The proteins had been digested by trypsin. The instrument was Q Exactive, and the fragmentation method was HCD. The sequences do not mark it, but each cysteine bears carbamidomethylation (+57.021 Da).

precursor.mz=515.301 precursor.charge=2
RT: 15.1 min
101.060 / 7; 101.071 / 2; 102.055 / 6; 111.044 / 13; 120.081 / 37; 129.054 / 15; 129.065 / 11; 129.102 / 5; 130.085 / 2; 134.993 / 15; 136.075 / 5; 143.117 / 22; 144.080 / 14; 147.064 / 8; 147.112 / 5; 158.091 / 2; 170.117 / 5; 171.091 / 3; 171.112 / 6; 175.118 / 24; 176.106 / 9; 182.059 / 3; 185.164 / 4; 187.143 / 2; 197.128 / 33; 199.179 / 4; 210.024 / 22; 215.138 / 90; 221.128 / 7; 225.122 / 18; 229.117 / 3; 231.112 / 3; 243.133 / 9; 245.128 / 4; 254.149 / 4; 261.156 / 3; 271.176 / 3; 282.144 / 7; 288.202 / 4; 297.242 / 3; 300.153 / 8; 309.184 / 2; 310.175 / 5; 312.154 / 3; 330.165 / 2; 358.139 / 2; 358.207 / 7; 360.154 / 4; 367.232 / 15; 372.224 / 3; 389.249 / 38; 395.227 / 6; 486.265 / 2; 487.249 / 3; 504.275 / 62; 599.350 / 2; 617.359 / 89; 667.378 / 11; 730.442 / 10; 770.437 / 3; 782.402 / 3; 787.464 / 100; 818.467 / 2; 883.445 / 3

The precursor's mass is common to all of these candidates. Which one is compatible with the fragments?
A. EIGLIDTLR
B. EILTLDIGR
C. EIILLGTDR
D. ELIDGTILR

It is A, EIGLIDTLR.

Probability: 99%
Fragment assignments: 175.118 y1, 288.202 y2, 389.249 y3, 504.275 y4, 617.359 y5, 309.184 y5^2, 730.442 y6, 787.464 y7, 243.133 b2, 300.153 b3, 158.091 y1-NH3, 271.176 y2-NH3, 372.224 y3-NH3, 486.265 y4-H2O, 487.249 y4-NH3, 599.350 y5-H2O, 770.437 y7-NH3, 225.122 b2-H2O, 282.144 b3-H2O, 395.227 b4-H2O, 102.055 a1, 215.138 a2, 143.117 internal IG-CO, 171.112 internal IG, 229.117 internal ID, 312.154 internal IDT-H2O, 330.165 internal IDT